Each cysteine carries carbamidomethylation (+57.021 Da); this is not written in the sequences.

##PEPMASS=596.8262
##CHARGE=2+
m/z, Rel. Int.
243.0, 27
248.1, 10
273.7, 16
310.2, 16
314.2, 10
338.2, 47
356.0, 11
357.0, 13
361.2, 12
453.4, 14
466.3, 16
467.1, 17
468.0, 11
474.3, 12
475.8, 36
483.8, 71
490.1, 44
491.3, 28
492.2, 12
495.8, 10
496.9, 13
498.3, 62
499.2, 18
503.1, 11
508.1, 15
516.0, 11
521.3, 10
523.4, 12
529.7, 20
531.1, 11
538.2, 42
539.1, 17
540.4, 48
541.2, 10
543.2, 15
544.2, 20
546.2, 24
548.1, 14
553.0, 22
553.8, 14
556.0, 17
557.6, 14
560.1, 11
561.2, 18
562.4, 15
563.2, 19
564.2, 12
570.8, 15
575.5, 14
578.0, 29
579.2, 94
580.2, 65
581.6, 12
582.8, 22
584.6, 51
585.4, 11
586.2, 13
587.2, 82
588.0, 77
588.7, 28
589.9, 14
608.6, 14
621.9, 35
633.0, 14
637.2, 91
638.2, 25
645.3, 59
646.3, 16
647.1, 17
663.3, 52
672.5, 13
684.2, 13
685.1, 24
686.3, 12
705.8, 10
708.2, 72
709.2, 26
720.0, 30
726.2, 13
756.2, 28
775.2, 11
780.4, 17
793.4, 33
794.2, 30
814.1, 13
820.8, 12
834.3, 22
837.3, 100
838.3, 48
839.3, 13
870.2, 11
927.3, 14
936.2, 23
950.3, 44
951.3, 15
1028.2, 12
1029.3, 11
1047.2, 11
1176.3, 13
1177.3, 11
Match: ELIEAFEITK - 99%
Formula: C55H89N11O18; Precursor mass error: -0.7 ppm; Intensity explained: 25%; Cleavages seen: 7 of 9; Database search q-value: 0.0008; Organism: Ceratopteris richardii; Stretches of unproven order: E1-L2, T9-K10
Peak assignments: 243.0 = b(2) | 248.1 = y(2) | 356.0 = b(3) | 361.2 = y(3) | 467.1 = b(4)-18 | 475.8 = y(8)^2+ | 490.1 = y(4) | 538.2 = b(5)-18 | 539.1 = b(5)-18 iso1 | 637.2 = y(5) | 638.2 = y(5) iso1 | 708.2 = y(6) | 709.2 = y(6) iso1 | 837.3 = y(7) | 838.3 = y(7) iso1 | 950.3 = y(8) | 951.3 = y(8) iso1

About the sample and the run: Derived from Ceratopteris richardii. Digestion protease: trypsin. Recorded on Orbitrap Fusion. Fragment masses are of low resolution, good to about 0.5 m/z.